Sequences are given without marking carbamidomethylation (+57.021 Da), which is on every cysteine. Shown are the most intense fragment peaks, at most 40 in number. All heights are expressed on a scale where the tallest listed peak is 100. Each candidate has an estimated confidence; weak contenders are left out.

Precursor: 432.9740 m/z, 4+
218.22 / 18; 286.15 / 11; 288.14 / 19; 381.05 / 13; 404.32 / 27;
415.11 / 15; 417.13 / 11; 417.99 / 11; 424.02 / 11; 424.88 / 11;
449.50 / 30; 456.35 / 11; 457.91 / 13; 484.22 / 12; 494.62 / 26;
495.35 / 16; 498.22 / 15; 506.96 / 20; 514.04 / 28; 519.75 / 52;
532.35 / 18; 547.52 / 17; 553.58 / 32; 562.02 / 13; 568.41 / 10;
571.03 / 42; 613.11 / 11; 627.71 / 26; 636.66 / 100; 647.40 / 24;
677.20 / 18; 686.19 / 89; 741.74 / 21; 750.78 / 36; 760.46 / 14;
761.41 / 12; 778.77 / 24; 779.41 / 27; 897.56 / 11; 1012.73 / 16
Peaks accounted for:
| m/z | ion |
|---|---|
| 218.22 | y2 |
| 404.32 | y3 |
| 532.35 | y4 |
| 647.40 | y5 |
| 760.46 | y6 |
| 897.56 | y7 |
| 449.50 | y7(2+) |
| 506.96 | y8(2+) |
| 571.03 | y9(2+) |
| 636.66 | y10(2+) |
| 424.88 | y10(3+) |
| 686.19 | y11(2+) |
| 457.91 | y11(3+) |
| 750.78 | y12(2+) |
| 519.75 | y13(3+) |
| 553.58 | y14(3+) |
| 417.13 | b8(2+) |
| 562.02 | y9-H2O(2+) |
| 381.05 | y9(3+) or y6(2+) |
Candidate: ATGEVMKDHLDKWAK
How sure: near certain
Mods: none | Chemical formula: C76H121N21O23S | Precursor mass error: +0.2 ppm | Intensity explained: 62% | Protein: Kynureninase (kynu-1, Q18026) | Residues: 95-109 | Neutral mass: 1727.867 Da | Order not fixed by the main ion series: A14-K15

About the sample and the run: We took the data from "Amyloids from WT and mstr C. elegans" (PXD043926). Species: Caenorhabditis elegans. The study profiles the amyloid proteome of Caenorhabditis elegans, comparing wild-type (N2) worms with an mstr strain. Amyloids were enriched from young adult worms and analysed by bottom-up proteomics. Sample details: strain: N2; genotype: wild type; material: whole worms; time: young adult; extract: amyloid enrichment (water-recovered, NaCl-precipitated insoluble fraction). Cleaved with trypsin. Fragmentation was carried out by HCD, with Orbitrap Fusion Lumos as the instrument. Fragment tolerance: 0.5 m/z.